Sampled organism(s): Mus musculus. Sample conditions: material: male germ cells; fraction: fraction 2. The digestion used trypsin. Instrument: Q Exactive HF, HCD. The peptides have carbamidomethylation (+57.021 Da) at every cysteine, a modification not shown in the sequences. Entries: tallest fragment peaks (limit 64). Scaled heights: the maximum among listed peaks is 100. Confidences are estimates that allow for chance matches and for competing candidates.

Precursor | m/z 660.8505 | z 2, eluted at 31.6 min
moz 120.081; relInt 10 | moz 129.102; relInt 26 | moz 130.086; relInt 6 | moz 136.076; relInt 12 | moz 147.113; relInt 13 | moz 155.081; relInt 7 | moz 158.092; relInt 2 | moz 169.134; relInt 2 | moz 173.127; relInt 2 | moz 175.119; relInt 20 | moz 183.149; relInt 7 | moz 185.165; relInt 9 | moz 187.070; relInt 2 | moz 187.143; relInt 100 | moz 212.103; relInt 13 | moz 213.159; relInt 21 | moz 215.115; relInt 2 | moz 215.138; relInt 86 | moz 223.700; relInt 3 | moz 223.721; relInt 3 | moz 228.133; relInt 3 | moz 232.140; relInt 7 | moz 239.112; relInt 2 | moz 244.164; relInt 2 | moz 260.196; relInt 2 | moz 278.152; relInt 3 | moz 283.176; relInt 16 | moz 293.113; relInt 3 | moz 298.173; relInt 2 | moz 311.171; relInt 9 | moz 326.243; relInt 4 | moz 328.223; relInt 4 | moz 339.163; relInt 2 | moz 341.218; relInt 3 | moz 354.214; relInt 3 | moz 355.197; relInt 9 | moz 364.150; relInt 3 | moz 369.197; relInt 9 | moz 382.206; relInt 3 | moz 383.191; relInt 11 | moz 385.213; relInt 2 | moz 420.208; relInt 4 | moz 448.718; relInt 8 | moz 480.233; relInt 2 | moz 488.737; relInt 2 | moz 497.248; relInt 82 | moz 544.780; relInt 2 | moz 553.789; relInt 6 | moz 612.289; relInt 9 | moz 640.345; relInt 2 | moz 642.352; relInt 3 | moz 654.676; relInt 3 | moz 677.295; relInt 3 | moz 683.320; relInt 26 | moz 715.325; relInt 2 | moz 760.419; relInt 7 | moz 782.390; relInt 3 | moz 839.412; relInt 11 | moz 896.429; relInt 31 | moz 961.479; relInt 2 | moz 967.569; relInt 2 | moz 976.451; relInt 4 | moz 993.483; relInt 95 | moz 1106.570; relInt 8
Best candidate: TILPGGVADQHGR
Probability correct: 99%
Other contenders: none found
Mass error: -6.2 ppm
Intensity explained: 73%
Bond coverage: 10 of 12
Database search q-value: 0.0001
Protein match: Multiple PDZ domain protein (Mpdz, Q8VBX6)
Position in protein: 284-296
Precursor neutral mass: 1319.686 Da
Order not fixed by the main ion series: T1-I2, D9-Q10
Fragment annotation:
155.081  int. PG
158.092  y(1)-NH3
175.119  y(1)
187.070  int. AD
187.143  a(2)
212.103  int. PGG
215.115  y(2)-NH3
215.138  b(2)
228.133  int. GVA
232.140  y(2)
311.171  int. PGGV
328.223  b(3)
369.197  y(3)
382.206  int. PGGVA
420.208  y(8)(2+)
448.718  y(9)(2+)
480.233  y(4)-NH3
488.737  y(10)-NH3(2+)
497.248  y(10)(2+)
544.780  y(11)-H2O(2+)
553.789  y(11)(2+)
612.289  y(5)
683.320  y(6)
782.390  y(7)
839.412  y(8)
896.429  y(9)
976.451  y(10)-NH3
993.483  y(10)
1106.570  y(11)